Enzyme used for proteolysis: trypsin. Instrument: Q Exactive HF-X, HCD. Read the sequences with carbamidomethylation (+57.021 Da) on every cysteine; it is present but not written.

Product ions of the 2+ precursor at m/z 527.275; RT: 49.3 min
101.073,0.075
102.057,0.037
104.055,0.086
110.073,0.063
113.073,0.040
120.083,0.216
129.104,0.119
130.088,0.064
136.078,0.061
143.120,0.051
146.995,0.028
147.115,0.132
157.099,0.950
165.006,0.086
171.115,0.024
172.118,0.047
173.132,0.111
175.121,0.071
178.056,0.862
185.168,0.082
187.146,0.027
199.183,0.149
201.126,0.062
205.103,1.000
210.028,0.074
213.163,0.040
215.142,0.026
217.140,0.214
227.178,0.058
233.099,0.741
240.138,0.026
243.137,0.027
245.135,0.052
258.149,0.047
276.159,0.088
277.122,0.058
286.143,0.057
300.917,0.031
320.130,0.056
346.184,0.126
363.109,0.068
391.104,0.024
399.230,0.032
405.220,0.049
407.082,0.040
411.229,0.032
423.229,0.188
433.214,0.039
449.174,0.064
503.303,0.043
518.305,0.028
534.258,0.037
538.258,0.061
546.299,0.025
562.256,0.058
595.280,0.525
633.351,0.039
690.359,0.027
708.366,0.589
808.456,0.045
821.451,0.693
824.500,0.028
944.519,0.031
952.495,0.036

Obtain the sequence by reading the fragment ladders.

Precursor m/z = 527.275, charge = 2+, neutral mass = 1052.535 Da.

Take water plus a proton (19.018) as the start and read the y series from the C-terminus:
y1 147.115: +128.097 = K
y2 276.159: +129.044 = E
y3 423.229: +147.070 = F
y4 538.258: +115.029 = D
y5 595.280: +57.022 = G
y6 708.366: +113.086 = L/I
y7 821.451: +113.085 = L/I
y8 952.495: +131.044 = M
Whole peptide (MH+) minus the last y ion: 101.05 = T

b-ion ladder, read starting at the N-terminus, from a single proton (1.007):
b2 233.099: +232.092 = a gap that may be M + T (this step gives no order)
b3 346.184: +113.085 = L/I

Spectrum assigned to TMIIGDFEK (calc. 1052.521 Da). The ladders do not distinguish L from I.

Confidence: firm
Peak identities:
| m/z | ion |
|---|---|
| 147.115 | y1 |
| 276.159 | y2 |
| 423.229 | y3 |
| 538.258 | y4 |
| 595.280 | y5 |
| 708.366 | y6 |
| 821.451 | y7 |
| 411.229 | y7++ |
| 952.495 | y8 |
| 233.099 | b2 |
| 346.184 | b3 |
| 129.104 | y1-H2O |
| 130.088 | y1-NH3 |
| 258.149 | y2-H2O |
| 405.220 | y3-H2O |
| 690.359 | y6-H2O |
| 205.103 | a2 |
| 143.120 | IG-CO internal |
| 171.115 | IG internal |
| 199.183 | II-CO internal |
| 217.140 | MI-CO internal |
| 227.178 | II internal |
| 245.135 | MI internal |
| 277.122 | FE internal |
| 286.143 | IGD internal |
| 320.130 | GDF internal |
| 399.230 | IIGD internal |
| 433.214 | IGDF internal |
| 449.174 | GDFE internal |
| 102.057 | Imm-E |
| 104.055 | Imm-M |
| 120.083 | Imm-F |